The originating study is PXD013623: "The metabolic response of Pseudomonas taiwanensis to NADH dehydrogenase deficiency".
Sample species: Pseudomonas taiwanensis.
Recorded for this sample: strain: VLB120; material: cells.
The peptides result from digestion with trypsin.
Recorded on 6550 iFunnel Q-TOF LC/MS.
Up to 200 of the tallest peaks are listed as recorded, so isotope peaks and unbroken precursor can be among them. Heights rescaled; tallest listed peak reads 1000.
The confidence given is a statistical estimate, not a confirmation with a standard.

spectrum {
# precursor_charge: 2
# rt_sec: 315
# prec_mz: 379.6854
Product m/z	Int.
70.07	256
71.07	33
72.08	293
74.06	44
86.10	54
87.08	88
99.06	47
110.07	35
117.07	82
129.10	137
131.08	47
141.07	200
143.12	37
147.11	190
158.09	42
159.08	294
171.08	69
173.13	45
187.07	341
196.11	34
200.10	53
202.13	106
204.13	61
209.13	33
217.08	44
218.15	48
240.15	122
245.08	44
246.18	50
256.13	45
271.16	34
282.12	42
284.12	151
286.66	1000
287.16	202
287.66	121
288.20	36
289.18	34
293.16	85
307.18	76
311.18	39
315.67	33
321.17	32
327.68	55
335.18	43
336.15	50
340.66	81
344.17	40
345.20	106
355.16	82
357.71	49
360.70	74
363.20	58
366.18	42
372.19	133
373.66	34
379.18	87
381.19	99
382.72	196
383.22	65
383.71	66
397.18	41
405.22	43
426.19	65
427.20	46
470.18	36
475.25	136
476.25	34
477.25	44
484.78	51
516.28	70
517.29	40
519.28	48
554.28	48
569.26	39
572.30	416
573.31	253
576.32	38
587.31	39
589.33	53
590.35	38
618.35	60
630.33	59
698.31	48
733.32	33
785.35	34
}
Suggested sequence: ADPADAAK
Confidence: 0.99
Modified residues: none
Molecular formula: C31H51N9O13
Calculated monoisotopic mass: 757.3606 Da
Mass error: -5.8 ppm
Share of listed intensity explained: 49%
Backbone bonds with an ion: 7 of 7
Observed mass: 757.356 Da
Stretches of unproven order: none
Peak labels:
- y1, 147.11
- y2, 218.15
- y3, 289.18
- y5, 475.25
- y6, 572.30
- y6++, 286.66
- y7++, 344.17
- b2, 187.07
- b3, 284.12
- b4, 355.16
- b5, 470.18
- y1-H2O, 129.10
- y6-H2O, 554.28
- a2, 159.08
- a3, 256.13
- immonium P, 70.07
- immonium P iso1, 71.07
- y6++ iso1, 287.16
- y6++ iso2, 287.66
- y5 iso1, 476.25
- y6 iso1, 573.31